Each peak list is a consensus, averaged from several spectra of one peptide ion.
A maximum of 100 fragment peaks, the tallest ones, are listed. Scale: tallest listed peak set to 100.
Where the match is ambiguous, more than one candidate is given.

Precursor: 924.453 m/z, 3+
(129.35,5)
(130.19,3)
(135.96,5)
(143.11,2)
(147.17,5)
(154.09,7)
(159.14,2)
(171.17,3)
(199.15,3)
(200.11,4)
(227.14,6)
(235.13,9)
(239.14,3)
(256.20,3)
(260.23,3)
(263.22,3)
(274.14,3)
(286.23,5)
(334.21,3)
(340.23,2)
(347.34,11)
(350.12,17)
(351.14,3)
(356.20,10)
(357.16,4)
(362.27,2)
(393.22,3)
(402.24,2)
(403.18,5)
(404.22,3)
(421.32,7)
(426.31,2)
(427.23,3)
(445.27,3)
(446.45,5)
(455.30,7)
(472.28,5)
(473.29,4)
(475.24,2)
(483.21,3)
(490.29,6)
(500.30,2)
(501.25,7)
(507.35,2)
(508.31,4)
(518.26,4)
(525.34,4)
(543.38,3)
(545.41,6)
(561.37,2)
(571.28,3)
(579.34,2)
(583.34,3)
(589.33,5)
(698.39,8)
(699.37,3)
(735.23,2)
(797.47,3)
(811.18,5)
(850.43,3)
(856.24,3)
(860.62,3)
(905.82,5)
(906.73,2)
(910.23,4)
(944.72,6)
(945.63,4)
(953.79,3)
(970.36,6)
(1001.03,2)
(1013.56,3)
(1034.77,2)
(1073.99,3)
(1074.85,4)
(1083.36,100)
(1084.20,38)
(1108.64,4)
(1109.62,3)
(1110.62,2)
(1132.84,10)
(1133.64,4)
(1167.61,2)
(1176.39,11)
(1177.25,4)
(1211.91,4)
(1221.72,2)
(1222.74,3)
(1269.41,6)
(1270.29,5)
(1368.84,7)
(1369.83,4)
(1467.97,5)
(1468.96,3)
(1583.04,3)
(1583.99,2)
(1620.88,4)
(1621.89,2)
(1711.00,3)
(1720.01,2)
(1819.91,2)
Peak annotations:
147.17 y_1+ +K
260.23 y_2+ +L
347.34 y_3+ +S
446.45 y_4+ +V
545.41 y_5+ +V
1108.64 y_9+
1221.72 y_10+ +I
1368.84 y_11+ +F
1467.97 y_12+ +V
1583.04 y_13+ +D
1711.00 y_14+ +Q
1034.77 y_17++ +EEV
1083.36 y_18++ +P
1132.84 y_19++ +V
1176.39 y_20++ +S
1269.41 y_22++ +DA
235.13 b_2+ +SM[Oxidation]
350.12 b_3+ +D
421.32 b_4+ +A
508.31 b_5+ +S
403.18 b_4-H2O+
589.33 b_6-H2O+
351.14 b_3+ M+1
1109.62 y_9+ M+1
1369.83 y_11+ M+1
1468.96 y_12+ M+1
1583.99 y_13+ M+1
Call: SM[Oxidation]DASVPEEVQDVFIYREDVVSLK
P(correct): 0.99
Mods: oxidation on M2
Calculated monoisotopic mass: 2770.3371 Da
Explained intensity: 45%
Backbone bonds with an ion: 17 of 23
Residues the ladder does not order: S1-M2, E8-V10, Y16-D19

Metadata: In terms of species, the sample is from Zea mays. MS/MS fragmentation: HCD. MS2 resolution: low (0.5 m/z tolerance).